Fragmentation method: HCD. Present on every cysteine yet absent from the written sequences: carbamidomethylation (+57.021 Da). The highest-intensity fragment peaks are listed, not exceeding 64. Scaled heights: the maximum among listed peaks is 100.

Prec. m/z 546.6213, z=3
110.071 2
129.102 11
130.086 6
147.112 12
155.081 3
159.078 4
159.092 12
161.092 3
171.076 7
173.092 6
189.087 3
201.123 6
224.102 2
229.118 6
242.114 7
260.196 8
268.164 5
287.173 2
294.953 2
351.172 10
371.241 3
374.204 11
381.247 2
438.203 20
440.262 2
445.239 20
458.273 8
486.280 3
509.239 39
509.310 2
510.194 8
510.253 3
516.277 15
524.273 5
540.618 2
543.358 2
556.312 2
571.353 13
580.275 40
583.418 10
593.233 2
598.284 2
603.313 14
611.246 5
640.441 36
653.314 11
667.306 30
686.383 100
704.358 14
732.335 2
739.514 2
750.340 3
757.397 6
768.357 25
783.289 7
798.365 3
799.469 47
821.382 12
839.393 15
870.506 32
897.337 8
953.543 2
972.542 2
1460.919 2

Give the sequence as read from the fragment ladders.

Precursor m/z 546.6213 at 3+ works out to 1636.842 Da neutral mass.

In the y series, reading runs from the C-terminus and begins at water plus a proton (19.018):
y1 147.112: +128.094 = K
y3 351.172: +204.060 = a gap (could be G + M(+15.99), in either order)
y4 438.203: +87.031 = S
y5 509.239: +71.036 = A
y6 580.275: +71.036 = A
y7 667.306: +87.031 = S
y8 768.357: +101.051 = T
y9 839.393: +71.036 = A
The gap from the last y ion to the whole peptide (MH+) is 798.46, which corresponds to a gap, not read here

The b-ion series, read from the N-terminus, with a start of 1.007 (one proton):
b? 371.241: +370.234 = a gap, not read here
b? 458.273: +87.032 = S
b? 571.353: +113.080 = L/I
b? 686.383: +115.030 = D
b? 799.469: +113.086 = L/I
b? 870.506: +71.037 = A

Putting the steps together: [370.234]SLDLATSAAS[204.060]K. This is not a full sequence. Any L could be I.

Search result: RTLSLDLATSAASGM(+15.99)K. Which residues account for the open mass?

- RTL: calculated 370.233, observed 370.234
- GM(+15.99): calculated 204.057, observed 204.060
The peptide's calculated mass is 1636.845 Da.

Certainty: near certain, 99%
What each peak is: y(1) at 147.112, y(3) at 351.172, y(4) at 438.203, y(5) at 509.239, y(6) at 580.275, y(7) at 667.306, y(8) at 768.357, y(9) at 839.393, b(3) at 371.241, b(4) at 458.273, b(5) at 571.353, b(6) at 686.383, b(7) at 799.469, b(8) at 870.506, b(9)^2 at 486.280, y(1)-H2O at 129.102, y(1)-NH3 at 130.086, y(3)-CH4SO at 287.173, y(4)-CH4SO at 374.204, y(5)-CH4SO at 445.239, y(6)-CH4SO at 516.277, y(7)-CH4SO at 603.313, y(8)-CH4SO at 704.358, y(8)-H2O at 750.340, y(9)-H2O at 821.382, b(4)-H2O at 440.262, b(9)-H2O at 953.543, b(11)-H2O^2 at 556.312, a(5) at 543.358, precursor-H2O^3 at 540.618, int. AT-H2O at 155.081, int. SA at 159.078, int. TS-CO at 161.092, int. TS-H2O at 171.076, int. AT at 173.092, int. TS at 189.087, int. LS at 201.123, int. LD at 229.118